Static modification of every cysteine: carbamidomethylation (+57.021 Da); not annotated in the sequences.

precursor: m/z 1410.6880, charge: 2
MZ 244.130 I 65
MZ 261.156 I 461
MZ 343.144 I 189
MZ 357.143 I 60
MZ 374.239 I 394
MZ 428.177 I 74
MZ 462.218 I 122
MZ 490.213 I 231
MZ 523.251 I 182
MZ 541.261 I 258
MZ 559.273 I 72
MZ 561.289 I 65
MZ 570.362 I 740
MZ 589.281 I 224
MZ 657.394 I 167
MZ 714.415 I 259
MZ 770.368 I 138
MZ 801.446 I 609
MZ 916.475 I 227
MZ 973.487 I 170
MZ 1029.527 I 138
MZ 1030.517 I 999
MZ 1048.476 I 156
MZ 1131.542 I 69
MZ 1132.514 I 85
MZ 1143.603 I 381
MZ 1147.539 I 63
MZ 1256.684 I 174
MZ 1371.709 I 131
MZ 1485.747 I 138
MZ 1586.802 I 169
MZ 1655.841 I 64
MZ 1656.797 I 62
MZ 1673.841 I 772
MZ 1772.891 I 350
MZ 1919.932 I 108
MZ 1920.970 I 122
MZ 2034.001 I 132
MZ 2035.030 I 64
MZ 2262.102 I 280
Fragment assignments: [(261.16, "y2"), (374.24, "y3"), (570.36, "y5"), (657.39, "y6"), (714.42, "y7"), (801.45, "y8"), (916.48, "y9"), (973.49, "y10"), (1030.52, "y11"), (1143.60, "y12"), (1256.68, "y13"), (1371.71, "y14"), (1485.75, "y15"), (1586.80, "y16"), (1673.84, "y17"), (1772.89, "y18"), (2034.00, "y20"), (2262.10, "y22"), (559.27, "b6"), (1048.48, "b10"), (1147.54, "b11"), (244.13, "y2-NH3"), (1655.84, "y17-H2O"), (1656.80, "y17-NH3"), (541.26, "b6-H2O"), (343.14, "int(PMN)"), (490.21, "int(PMNF)"), (589.28, "int(PMNFV)")]
What it could be:
1. ALDGTTPMNFVSTNDIIGGN(deam)SGSPVINK 99%
PTMs: deamidation on N20 | Calculated mass: 2819.3647 Da | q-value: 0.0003 | Measured neutral mass: 2819.361 Da | Residues the ladder does not order: A1-T6, P7-M8, N9-F10, P24-V25, N27-K28

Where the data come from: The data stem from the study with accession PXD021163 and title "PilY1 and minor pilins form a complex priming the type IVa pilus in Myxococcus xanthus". Species sampled: Myxococcus xanthus DK 1622. Experimental condition: strain: DK1622 derivative. The peptides come from proteins digested with trypsin. Instrument of acquisition: Q Exactive.